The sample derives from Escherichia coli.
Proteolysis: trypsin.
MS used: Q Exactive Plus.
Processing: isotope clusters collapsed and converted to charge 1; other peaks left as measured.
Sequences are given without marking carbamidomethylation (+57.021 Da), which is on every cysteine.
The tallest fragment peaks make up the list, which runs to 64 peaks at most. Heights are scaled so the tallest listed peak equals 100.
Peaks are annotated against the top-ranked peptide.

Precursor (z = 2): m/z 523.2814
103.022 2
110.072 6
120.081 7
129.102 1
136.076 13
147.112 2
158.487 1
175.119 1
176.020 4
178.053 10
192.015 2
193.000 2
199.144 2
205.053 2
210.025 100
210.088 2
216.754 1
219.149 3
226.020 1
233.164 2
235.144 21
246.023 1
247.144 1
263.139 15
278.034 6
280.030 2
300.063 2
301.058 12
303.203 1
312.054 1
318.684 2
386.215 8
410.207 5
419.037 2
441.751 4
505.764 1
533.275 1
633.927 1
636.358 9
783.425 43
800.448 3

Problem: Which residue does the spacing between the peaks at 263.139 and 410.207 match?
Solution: Difference 147.068, in line with phenylalanine (F) (residue mass 147.068).

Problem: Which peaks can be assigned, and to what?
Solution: y1 at 175.119; y4 at 386.215; y6 at 636.358; y6^2+ at 318.684; y7 at 783.425; y8^2+ at 441.751; b2 at 263.139; b3 at 410.207; a2 at 235.144; int. VF-CO at 219.149; int. VF at 247.144; immonium H at 110.072; immonium F at 120.081; immonium Y at 136.076

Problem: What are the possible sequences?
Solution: {"YVFIHGGPR": "confident"}

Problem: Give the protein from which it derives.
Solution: Glycerol-3-phosphate acyltransferase (plsB, P58130), residues 82 to 90.

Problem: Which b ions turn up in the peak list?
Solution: b2 and b3.